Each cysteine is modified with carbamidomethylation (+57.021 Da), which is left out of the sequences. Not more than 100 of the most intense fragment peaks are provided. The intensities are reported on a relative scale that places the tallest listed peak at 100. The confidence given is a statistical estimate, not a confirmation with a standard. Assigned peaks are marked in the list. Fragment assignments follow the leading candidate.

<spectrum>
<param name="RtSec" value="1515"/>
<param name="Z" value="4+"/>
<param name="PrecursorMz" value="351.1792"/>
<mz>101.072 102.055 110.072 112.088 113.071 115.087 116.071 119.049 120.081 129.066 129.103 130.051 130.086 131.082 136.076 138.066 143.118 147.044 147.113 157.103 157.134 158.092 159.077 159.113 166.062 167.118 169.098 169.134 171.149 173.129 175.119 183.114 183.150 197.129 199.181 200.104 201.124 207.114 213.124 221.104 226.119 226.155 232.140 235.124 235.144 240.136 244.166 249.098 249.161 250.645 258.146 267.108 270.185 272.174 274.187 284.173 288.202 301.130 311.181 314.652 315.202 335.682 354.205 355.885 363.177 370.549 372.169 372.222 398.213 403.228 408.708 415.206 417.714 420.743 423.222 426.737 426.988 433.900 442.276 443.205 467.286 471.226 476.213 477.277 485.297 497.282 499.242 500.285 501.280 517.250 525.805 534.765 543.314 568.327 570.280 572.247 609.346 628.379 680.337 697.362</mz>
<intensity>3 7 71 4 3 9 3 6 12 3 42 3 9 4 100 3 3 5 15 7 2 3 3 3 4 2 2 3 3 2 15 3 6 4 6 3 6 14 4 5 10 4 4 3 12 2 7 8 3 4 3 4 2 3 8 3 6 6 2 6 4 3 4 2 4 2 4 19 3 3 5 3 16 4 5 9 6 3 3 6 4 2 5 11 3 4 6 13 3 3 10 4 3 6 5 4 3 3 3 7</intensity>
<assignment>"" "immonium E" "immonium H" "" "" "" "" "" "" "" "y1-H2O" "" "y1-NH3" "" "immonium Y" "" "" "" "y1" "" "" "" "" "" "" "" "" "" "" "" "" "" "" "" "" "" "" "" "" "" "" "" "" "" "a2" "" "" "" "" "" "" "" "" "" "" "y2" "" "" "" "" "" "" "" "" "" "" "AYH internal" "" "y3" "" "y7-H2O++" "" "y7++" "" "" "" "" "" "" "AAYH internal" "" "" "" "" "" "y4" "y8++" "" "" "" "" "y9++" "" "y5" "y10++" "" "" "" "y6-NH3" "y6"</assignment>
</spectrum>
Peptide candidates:
* VYAAYHEAVNHK, almost certain
Precursor mass error: +2.8 ppm | Matched intensity: 46% | Measured neutral mass: 1400.688 Da

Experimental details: The peptides result from digestion with trypsin. Precursors were fragmented using HCD; instrument: Q Exactive.